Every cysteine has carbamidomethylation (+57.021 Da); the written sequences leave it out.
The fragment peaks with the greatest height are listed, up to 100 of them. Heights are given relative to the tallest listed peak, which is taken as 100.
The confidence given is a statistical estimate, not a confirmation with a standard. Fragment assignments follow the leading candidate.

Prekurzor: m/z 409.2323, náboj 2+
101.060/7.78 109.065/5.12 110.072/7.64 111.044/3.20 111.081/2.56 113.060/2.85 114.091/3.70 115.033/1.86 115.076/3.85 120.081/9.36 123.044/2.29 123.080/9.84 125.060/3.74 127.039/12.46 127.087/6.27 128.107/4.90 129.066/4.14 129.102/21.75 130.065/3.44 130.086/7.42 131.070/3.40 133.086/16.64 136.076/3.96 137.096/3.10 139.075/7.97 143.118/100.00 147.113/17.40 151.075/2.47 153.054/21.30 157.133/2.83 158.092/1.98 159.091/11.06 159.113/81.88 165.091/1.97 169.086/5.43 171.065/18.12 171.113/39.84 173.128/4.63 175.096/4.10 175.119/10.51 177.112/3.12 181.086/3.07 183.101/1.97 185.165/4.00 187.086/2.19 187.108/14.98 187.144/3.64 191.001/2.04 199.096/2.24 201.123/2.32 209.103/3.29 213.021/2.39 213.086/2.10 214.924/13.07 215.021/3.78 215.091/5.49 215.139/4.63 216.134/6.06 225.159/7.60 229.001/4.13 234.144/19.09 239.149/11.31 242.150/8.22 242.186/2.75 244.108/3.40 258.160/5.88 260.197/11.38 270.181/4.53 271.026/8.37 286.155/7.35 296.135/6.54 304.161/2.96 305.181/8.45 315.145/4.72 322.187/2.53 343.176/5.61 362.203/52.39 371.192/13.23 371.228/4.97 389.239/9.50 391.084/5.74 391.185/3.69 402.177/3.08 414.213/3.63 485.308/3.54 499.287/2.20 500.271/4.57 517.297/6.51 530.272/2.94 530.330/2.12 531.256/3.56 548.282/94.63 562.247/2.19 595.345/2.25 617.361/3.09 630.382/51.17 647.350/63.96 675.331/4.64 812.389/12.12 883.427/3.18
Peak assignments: internal GA at 129.066; y1-H2O at 129.102; y1-NH3 at 130.086; a2 at 143.118; y1 at 147.113; immonium W at 159.091; b2 at 171.113; y2-H2O at 216.134; y2 at 234.144; a3 at 242.186; internal WG at 244.108; internal VW-CO at 258.160; b3 at 270.181; internal VW at 286.155; y3 at 305.181; internal WGA at 315.145; internal VWG at 343.176; y4 at 362.203; internal WGAS at 402.177; internal VWGA at 414.213; y5-H2O at 530.272; y5-NH3 at 531.256; y5 at 548.282; y6 at 647.350
Candidate sequences:
1) GLVWGASK	near certain, 99%
Modifications: none | Explained intensity: 47% | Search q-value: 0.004 | Protein match: Elongation factor 1-delta (EEF1D, P29692) | Position in protein: 225-232 | Taxon: Homo sapiens | Precursor neutral mass: 816.450 Da

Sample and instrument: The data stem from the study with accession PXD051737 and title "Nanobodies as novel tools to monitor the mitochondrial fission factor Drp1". Origin (species): Homo sapiens. Sample conditions: strain: U2OS; material: cell lysate pull-down (bound fraction); extract: nanotrap immunoprecipitation. Digest: trypsin. Instrument used: Q Exactive HF. Peaks come from MaxQuant's processed lists, in which most multiply charged fragments are given as 1+.